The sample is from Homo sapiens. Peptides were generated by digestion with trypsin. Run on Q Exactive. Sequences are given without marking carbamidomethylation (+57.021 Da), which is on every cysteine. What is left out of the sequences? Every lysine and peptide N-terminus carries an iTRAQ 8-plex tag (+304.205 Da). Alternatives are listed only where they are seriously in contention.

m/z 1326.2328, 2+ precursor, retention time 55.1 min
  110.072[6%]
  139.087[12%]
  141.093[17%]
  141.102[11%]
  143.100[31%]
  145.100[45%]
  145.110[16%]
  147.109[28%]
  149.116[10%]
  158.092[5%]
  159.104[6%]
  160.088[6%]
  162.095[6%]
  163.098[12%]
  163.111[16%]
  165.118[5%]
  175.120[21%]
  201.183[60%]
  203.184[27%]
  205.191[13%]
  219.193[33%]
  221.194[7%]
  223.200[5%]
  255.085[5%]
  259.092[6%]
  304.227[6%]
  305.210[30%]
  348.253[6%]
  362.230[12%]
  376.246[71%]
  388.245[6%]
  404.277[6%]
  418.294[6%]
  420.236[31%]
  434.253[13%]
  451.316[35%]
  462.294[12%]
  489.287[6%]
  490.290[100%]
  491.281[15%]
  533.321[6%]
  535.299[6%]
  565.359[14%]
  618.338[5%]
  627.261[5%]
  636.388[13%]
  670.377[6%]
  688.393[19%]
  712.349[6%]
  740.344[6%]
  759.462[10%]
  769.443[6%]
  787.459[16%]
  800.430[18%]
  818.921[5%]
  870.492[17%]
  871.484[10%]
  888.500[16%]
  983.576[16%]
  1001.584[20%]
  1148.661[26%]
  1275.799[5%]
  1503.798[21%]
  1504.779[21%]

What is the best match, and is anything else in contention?
ANPTVTLFPPSSEELQANK
Chance of being right: 0.99
Alternatives: n/a

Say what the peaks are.
259.092: int. EE, 305.210: cleaved tag, 348.253: a1, 376.246: b1, 451.316: y1, 462.294: a2, 490.290: b2, 565.359: y2, 627.261: int. PPSSEE, 636.388: y3, 670.377: b4-H2O, 688.393: b4, 759.462: a5, 769.443: b5-H2O, 787.459: b5, 870.492: b6-H2O, 871.484: b6-NH3, 888.500: b6, 983.576: b7-H2O, 1001.584: b7, 1148.661: b8, 1503.798: y11